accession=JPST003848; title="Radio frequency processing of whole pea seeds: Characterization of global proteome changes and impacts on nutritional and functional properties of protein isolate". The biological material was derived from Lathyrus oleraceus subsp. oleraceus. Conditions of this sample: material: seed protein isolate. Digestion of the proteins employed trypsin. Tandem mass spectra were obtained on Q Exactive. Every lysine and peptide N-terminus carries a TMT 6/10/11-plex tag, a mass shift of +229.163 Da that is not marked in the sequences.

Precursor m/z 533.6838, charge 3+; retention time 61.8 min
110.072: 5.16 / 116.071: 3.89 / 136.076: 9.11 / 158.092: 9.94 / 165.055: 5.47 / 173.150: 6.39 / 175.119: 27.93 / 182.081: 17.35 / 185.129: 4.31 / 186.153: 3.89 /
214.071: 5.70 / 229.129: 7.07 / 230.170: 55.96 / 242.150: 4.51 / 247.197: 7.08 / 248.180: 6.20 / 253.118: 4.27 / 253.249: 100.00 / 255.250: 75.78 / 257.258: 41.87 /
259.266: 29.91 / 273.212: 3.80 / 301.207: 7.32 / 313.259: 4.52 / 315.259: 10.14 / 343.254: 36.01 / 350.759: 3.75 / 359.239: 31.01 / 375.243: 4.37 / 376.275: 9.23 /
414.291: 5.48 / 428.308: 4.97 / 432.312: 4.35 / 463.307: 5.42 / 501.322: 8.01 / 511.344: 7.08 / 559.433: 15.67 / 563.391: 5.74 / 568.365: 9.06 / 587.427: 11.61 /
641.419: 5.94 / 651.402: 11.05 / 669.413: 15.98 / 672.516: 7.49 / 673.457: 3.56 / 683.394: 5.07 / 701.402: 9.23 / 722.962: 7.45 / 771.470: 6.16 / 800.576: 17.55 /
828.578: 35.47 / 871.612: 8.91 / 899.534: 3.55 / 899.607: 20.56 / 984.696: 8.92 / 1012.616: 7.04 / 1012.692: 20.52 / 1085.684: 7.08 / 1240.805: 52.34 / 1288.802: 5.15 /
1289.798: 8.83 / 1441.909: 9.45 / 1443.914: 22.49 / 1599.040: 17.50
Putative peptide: KLQALLDIAR (confidence 0.99)
Modified residues: only the fixed ones | Chemical formula: C67[13C]8H133N17[15N]2O18 | Precursor mass error: +0.7 ppm | Backbone bonds with an ion: 8 of 9 | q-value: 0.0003 | Protein match: NADPH-dependent aldo-keto reductase (KIW84_076560, A0A9D4W070) | Protein positions: 167-176 | Species: Pisum sativum | Order taken from the database: I8-A9
Peak labels: 175.119 y1, 359.239 y3, 771.470 y7, 899.534 y8, 1012.616 y9, 587.427 b1, 350.759 b2++, 828.578 b3, 899.607 b4, 1012.692 b5, 563.391 b6++, 1240.805 b7, 158.092 y1-NH3, 229.129 y2-NH3, 559.433 a1, 672.516 a2, 800.576 a3, 871.612 a4, 984.696 a5, 1599.040 prec, 230.170 tag ion